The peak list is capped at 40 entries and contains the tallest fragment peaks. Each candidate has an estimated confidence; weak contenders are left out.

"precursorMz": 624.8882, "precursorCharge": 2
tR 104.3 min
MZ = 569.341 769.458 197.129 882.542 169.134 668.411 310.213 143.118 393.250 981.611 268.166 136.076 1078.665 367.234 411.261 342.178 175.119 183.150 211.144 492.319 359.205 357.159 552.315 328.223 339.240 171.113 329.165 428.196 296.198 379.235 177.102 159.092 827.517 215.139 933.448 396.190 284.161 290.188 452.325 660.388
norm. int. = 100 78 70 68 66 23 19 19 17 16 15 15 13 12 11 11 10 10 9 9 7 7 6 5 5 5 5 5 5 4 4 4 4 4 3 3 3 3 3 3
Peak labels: 143.118 -> a(2), 169.134 -> internal PV-CO, 171.113 -> b(2), 175.119 -> y(1), 183.150 -> internal LP-CO, 197.129 -> internal PV, 211.144 -> internal LP, 215.139 -> internal IT, 268.166 -> b(3), 310.213 -> internal LPV, 339.240 -> a(4), 342.178 -> y(3)-NH3, 359.205 -> y(3), 367.234 -> b(4), 411.261 -> internal PVIT, 552.315 -> y(5)-NH3, 569.341 -> y(5), 668.411 -> y(6), 769.458 -> y(7), 882.542 -> y(8), 981.611 -> y(9), 1078.665 -> y(10)
Putative peptide: GLPVITVPLPSR
Match confidence: 99%
Other candidates: none found
Chemical formula: C58H101N15O15; Theoretical neutral mass: 1247.7602 Da; Matched intensity: 85%; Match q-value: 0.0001; Neutral mass: 1247.762 Da; Order not shown by the fragments: G1-L2, P8-L9, P10-S11

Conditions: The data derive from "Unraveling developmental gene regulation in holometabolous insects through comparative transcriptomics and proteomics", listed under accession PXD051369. The sample was sourced from Bombyx mori. The sample: material: whole animal; time: egg, freshly laid (white); stage: egg. The sample was digested using trypsin. How were the spectra acquired? On Orbitrap Exploris 480, using HCD.